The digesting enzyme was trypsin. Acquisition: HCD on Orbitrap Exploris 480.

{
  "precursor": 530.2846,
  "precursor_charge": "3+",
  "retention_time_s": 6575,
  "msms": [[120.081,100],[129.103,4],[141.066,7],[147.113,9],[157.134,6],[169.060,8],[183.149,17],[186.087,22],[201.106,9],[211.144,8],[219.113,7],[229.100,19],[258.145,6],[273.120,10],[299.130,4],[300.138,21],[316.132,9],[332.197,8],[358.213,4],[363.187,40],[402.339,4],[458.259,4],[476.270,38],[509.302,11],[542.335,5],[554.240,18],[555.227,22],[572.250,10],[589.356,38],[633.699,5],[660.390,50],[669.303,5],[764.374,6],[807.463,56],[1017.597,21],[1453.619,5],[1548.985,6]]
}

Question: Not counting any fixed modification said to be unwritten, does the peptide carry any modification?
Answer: No, none to report.

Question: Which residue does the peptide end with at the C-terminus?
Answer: Lysine, written K.

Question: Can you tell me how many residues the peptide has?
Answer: Residue count: 15.

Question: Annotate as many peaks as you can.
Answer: y1 147.113 | y3 363.187 | y4 476.270 | y5 589.356 | y6 660.390 | y7 807.463 | y9 1017.597 | y9++ 509.302 | b2 186.087 | b3 273.120 | b6 572.250 | b7 669.303 | y1-H2O 129.103 | y2-H2O 258.145 | y4-H2O 458.259 | b2-NH3 169.060 | b6-H2O 554.240 | b6-NH3 555.227 | b8-H2O 764.374 | int. PL-CO 183.149 | int. PM-CO 201.106 | int. PL 211.144 | int. FA 219.113 | int. PM 229.100 | int. PMA 300.138 | int. SPM 316.132 | int. LFA 332.197 | int. PLF 358.213 | int. PLFAL 542.335 | imm. F 120.081

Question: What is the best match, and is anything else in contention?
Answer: ANSPMAPLFALLSEK
Posterior probability: 99%

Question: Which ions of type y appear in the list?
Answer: y1, y3, y4, y5, y6, y7 and y9.

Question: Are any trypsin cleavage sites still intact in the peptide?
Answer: The peptide contains none.